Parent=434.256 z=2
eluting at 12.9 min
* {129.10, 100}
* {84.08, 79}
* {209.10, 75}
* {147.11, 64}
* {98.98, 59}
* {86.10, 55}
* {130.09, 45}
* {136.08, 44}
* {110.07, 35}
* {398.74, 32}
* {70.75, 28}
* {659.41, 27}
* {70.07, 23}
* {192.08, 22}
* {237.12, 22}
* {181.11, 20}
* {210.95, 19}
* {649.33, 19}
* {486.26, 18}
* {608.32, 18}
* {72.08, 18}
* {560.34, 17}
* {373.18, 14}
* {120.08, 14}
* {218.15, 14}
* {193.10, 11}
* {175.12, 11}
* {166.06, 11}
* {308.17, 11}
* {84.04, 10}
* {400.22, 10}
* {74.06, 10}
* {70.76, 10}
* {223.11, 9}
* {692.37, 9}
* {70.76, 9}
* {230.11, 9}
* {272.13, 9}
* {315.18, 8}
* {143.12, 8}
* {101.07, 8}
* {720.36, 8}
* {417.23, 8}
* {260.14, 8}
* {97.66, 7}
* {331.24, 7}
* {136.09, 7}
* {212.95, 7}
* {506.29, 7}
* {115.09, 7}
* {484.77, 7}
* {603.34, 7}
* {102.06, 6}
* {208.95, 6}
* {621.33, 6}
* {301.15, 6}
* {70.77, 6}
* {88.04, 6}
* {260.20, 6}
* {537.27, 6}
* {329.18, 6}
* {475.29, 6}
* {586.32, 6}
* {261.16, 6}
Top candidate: SQIAHALK
How sure: fair
Also possible: AGLHASAIK [speculative]
Another sequence also explains some of the peaks.
Measured neutral mass: 866.497 Da
Annotation, assuming the first:
* {129.10, 100} <y1-H2O>
* {84.08, 79} <imm(K-NH3)>
* {209.10, 75} <unknown>
* {147.11, 64} <y1>
* {98.98, 59} <unknown>
* {86.10, 55} <imm(L/I)>
* {130.09, 45} <y1-NH3>
* {136.08, 44} <unknown>
* {110.07, 35} <imm(H)>
* {398.74, 32} <unknown>
* {70.75, 28} <unknown>
* {659.41, 27} <unknown>
* {70.07, 23} <unknown>
* {192.08, 22} <unknown>
* {237.12, 22} <unknown>
* {181.11, 20} <unknown>
* {210.95, 19} <unknown>
* {649.33, 19} <unknown>
* {486.26, 18} <unknown>
* {608.32, 18} <b6>
* {72.08, 18} <unknown>
* {560.34, 17} <unknown>
* {373.18, 14} <unknown>
* {120.08, 14} <unknown>
* {218.15, 14} <unknown>
* {193.10, 11} <unknown>
* {175.12, 11} <unknown>
* {166.06, 11} <unknown>
* {308.17, 11} <unknown>
* {84.04, 10} <imm(Q-NH3)>
* {400.22, 10} <b4>
* {74.06, 10} <unknown>
* {70.76, 10} <unknown>
* {223.11, 9} <unknown>
* {692.37, 9} <unknown>
* {70.76, 9} <unknown>
* {230.11, 9} <unknown>
* {272.13, 9} <unknown>
* {315.18, 8} <unknown>
* {143.12, 8} <unknown>
* {101.07, 8} <imm(Q)>
* {720.36, 8} <unknown>
* {417.23, 8} <unknown>
* {260.14, 8} <b5-H2O++>
* {97.66, 7} <unknown>
* {331.24, 7} <y3>
* {136.09, 7} <unknown>
* {212.95, 7} <unknown>
* {506.29, 7} <unknown>
* {115.09, 7} <unknown>
* {484.77, 7} <unknown>
* {603.34, 7} <unknown>
* {102.06, 6} <unknown>
* {208.95, 6} <unknown>
* {621.33, 6} <unknown>
* {301.15, 6} <unknown>
* {70.77, 6} <unknown>
* {88.04, 6} <unknown>
* {260.20, 6} <y2>
* {537.27, 6} <b5>
* {329.18, 6} <b3>
* {475.29, 6} <unknown>
* {586.32, 6} <unknown>
* {261.16, 6} <unknown>

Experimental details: Palaeoproteomic analysis of dental calculus from premodern commoners buried in an urban cemetery, used to identify dietary proteins and assess the accessibility of food items. Calculus from each individual was extracted separately, and EDTA and pellet fractions were analysed by LC-MS/MS alongside bone collagen stable isotope analysis. Sample details: organism: Homo sapiens; material: dental calculus (archaeological). Digestion was done with trypsin. Mass spectrometer: Q Exactive Plus. Fragmentation method: HCD.